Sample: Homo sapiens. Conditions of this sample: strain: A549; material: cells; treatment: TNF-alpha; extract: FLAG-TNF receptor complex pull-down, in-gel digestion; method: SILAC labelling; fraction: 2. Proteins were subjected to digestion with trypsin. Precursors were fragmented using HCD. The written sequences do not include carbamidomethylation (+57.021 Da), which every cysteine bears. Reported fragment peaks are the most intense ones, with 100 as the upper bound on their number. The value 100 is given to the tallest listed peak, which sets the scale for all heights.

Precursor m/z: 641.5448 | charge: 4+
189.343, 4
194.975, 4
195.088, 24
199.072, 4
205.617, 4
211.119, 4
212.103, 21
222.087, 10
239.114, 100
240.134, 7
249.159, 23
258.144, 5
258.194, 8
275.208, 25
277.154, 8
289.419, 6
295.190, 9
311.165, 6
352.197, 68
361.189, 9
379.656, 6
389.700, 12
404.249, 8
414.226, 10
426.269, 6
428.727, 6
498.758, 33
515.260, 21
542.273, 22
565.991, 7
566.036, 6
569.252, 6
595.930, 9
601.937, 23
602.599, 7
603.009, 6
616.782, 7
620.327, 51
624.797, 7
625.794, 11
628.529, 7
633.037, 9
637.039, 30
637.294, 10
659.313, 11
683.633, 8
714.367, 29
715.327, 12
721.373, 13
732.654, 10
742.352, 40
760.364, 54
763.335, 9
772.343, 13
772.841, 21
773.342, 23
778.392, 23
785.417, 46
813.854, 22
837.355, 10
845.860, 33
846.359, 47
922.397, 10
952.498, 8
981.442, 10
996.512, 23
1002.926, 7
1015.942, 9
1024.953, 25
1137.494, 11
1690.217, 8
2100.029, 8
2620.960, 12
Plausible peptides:
1. THIYSGTLM[Oxidation]DYKDDEGTSEEKK 0.99
Elemental formula: C108H167N27O43S; Error: +2.7 ppm; Explained intensity: 63%; Source protein: Tyrosine-protein kinase JAK1 (JAK1, P23458); Location: 595-616; Taxon: Homo sapiens; Precursor neutral mass: 2562.150 Da; Order not shown by the fragments: T1-H2, D10-K12, D13-E15
Assigned peaks: a2 (211.119), b2 (239.114), internal-IY-CO (249.159), y4-H2O++ (258.144), y2 (275.208), internal-IY (277.154), b3 (352.197), y6++ (361.189), y7++ (389.700), y3 (404.249), b4 (515.260), y10++ (569.252), b15+++ (595.930), y15+++ (601.937), y5 (620.327), p-H2O++++ (637.039), p-NH3++++ (637.294), b6 (659.313), y18+++ (683.633), y6 (721.373), b7-H2O (742.352), b7 (760.364), y13-H2O++ (763.335), y13++ (772.343), y13++ isotope (772.841), y13++ 2nd isotope (773.342), y7 (778.392), y14-NH3++ (837.355), y14++ (845.860), y14++ isotope (846.359), y17++ (981.442), b18++ (1015.942), y18++ (1024.953), y10 (1137.494)